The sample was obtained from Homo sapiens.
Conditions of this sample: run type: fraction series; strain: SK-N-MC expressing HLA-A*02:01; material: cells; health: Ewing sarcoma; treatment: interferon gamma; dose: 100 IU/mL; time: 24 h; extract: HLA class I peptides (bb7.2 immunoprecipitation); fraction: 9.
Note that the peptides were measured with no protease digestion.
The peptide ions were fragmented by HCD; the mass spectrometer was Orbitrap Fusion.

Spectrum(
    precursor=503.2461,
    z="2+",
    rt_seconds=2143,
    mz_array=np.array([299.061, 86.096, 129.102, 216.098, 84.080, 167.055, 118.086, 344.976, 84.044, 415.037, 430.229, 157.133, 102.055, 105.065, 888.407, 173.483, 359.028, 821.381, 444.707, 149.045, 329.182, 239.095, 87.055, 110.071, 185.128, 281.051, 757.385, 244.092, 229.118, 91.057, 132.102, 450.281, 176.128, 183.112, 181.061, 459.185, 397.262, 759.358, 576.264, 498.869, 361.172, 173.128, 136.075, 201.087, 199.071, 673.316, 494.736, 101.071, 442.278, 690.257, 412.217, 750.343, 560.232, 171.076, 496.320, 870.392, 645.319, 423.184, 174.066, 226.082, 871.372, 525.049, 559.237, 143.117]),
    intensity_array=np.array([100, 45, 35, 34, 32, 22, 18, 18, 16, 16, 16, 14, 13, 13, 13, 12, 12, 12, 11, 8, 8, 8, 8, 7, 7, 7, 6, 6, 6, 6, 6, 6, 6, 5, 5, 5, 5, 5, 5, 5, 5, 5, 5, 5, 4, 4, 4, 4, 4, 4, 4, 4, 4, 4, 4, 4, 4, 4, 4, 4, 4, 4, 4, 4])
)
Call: SQLTSQNEV [0.99]
Calculated monoisotopic mass: 1004.4775 Da
Explained intensity: 34%
Backbone bonds with an ion: 6 of 8
Source protein: GRIP and coiled-coil domain-containing protein 2 (GCC2, Q8IWJ2)
Neutral mass: 1004.478 Da
Fragment annotation:
86.10,L/I immonium
216.10,b2
118.09,y1
84.04,E-H2O immonium
430.23,b4
102.06,E immonium
888.41,b8
329.18,b3
87.06,N immonium
229.12,y2-H2O
459.19,internal SQNE
759.36,b7
576.26,y5
361.17,y3
199.07,b2-NH3
494.74,parent-NH3++
101.07,Q immonium
412.22,b4-H2O
870.39,b8-H2O
645.32,b6
871.37,b8-NH3
559.24,y5-NH3